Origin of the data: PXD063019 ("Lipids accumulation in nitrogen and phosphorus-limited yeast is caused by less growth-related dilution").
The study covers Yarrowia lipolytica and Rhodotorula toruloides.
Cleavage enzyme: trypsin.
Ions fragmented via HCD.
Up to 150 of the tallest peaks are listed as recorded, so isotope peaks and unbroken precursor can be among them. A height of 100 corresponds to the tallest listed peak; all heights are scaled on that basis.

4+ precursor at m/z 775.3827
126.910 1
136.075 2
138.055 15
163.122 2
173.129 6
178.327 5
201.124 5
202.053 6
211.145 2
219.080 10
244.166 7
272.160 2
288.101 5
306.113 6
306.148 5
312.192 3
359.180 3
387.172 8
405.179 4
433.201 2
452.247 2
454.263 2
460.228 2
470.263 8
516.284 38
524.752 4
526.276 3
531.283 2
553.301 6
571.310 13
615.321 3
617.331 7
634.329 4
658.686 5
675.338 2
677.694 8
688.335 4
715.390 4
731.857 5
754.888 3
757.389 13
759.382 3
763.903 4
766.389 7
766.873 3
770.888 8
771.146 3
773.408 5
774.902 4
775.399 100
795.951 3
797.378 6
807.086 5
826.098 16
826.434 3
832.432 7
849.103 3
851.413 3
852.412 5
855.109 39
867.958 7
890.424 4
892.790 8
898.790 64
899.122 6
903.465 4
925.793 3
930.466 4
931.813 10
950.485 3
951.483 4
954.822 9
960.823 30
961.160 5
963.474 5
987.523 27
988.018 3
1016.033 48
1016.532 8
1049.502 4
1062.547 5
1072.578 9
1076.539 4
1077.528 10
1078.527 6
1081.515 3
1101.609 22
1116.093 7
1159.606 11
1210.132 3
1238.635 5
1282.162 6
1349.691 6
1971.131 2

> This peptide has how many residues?
Peptide length = 32 residues.

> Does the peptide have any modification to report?
Affirmative: oxidation on M2.

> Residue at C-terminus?
R = arginine.

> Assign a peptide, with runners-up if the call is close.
{"AM[Oxidation]SVMSGTSSLGPAAAHGRPDPFAGVTSPGLR": "99%"}

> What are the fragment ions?
mz,ion
898.79,y28 3+
1016.03,y21 2+
855.11,y27 3+
960.82,y30 3+
987.52,y20 2+
1101.61,y11
826.10,y26 3+
1159.61,y24 2+
931.81,y29 3+
219.08,b2
1072.58,y22 2+
387.17,b4-H2O
677.69,y21 3+
1016.53,y21 2+ iso1
770.89,precursor-H2O 4+
1116.09,y23 2+
867.96,y17 2+
832.43,y16 2+
1282.16,y27 2+
173.13,int(SL-CO)
306.11,b3
899.12,y28 3+ iso1
1238.64,y26 2+
288.10,b3-H2O
773.41,y24 3+
961.16,y30 3+ iso1
658.69,y20 3+
201.12,int(SL)
807.09,y25 3+
763.90,y15 2+
405.18,b4
715.39,y22 3+
988.02,y20 2+ iso1
826.43,y26 3+ iso1
1210.13,y25 2+

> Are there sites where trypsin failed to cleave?
Zero missed sites.